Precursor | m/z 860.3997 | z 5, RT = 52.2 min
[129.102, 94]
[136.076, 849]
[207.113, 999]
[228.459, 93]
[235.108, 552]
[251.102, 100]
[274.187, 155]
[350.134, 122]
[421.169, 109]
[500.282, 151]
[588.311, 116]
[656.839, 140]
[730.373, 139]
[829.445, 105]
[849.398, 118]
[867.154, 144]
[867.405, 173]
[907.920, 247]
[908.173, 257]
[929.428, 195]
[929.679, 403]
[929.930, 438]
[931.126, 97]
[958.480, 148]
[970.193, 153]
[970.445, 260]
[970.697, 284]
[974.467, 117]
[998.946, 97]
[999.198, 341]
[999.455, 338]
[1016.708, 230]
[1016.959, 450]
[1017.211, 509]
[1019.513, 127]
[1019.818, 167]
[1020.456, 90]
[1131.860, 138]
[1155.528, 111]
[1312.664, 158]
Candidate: AYADYSYASSYHQYGGAYNRVPSATNQPEKEVTEPEVR, 90%
PTMs: none
Chemical formula: C189H273N51O65
Calculated monoisotopic mass: 4296.9625 Da
Precursor mass error: -0.1 ppm
Cleavages seen: 10 of 37
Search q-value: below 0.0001
Protein: Homeobox protein DLX-5 (DLX5, P56178)
Protein positions: 91-128
Neutral mass: 4296.962 Da
Order taken from the database: A1-Y2, A3-D4, Y5-A8, S9-Q13, Y14-Q27, P28-K30, T33-E34, P35-E36, V37-R38
Explained peaks: 207.113 (a2), 136.076 (immonium Y), 235.108 (b2), 1312.664 (y11), 274.187 (y2), 500.282 (y4), 958.480 (y8), 656.839 (y11(2+)), 730.373 (y6), 1131.860 (y30(3+)), 350.134 (int(YAD)), 421.169 (b4), 829.445 (y7), 251.102 (int(YS)), 931.126 (y25(3+))

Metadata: The sample is from Homo sapiens. Conditions of this sample: strain: HEK-293T; material: nuclear extract; extract: mNeonGreen-Trap immunoprecipitation. The proteins underwent trypsin digestion. Spectra from Orbitrap Exploris 480, fragmentation method HCD.